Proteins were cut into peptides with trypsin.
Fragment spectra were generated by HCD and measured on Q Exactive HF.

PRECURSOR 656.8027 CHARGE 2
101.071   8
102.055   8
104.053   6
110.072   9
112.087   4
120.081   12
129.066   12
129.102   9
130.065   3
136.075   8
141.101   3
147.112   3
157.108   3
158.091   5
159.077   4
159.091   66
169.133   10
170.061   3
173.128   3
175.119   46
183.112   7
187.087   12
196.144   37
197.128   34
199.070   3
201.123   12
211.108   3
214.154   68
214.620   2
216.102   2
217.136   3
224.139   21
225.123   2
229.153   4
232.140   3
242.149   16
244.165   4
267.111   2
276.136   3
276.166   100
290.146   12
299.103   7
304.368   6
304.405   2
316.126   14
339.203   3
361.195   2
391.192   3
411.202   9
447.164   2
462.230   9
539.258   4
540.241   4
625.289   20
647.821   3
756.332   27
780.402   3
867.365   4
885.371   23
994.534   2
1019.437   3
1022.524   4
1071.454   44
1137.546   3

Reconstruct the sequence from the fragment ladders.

With m/z 656.8027 and charge 2+, the precursor has a neutral mass of 1311.591 Da.

y ions, from the C-terminus, starting at water plus a proton (19.018):
y1 175.119: +156.101 = R
y2 276.166: +101.047 = T
y3 391.192: +115.026 = D
y4 462.230: +71.038 = A
y5 625.289: +163.059 = Y
y6 756.332: +131.043 = M
y7 885.371: +129.039 = E
y8 1071.454: +186.083 = W
Delta (MH+ - last y): 241.14 = tentatively L/I + Q, order unknown

Combined: [gap 241.14]WEMYADTR. These steps give only the mass of each gap.

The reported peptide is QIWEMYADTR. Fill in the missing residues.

QI accounts for the 241.14 gap (calc. 241.143).
Calculated mass 1311.592 Da; observed 1311.591 Da.

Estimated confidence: near certain
What each peak is: 276.166 -> y2, 214.154 -> a2, 159.091 -> imm. W, 175.119 -> y1, 1071.454 -> y8, 756.332 -> y6, 885.371 -> y7, 224.139 -> b2-H2O, 625.289 -> y5, 242.149 -> b2, 316.126 -> int WE, 462.230 -> y4, 411.202 -> b3-NH3, 136.075 -> imm. Y, 102.055 -> imm. E, 101.071 -> a1, 104.053 -> imm. M, 158.091 -> y1-NH3, 867.365 -> y7-H2O, 112.087 -> imm. R-NH3, 540.241 -> b4-NH3, 539.258 -> b4-H2O, 157.108 -> y1-H2O, 391.192 -> y3, 225.123 -> b2-NH3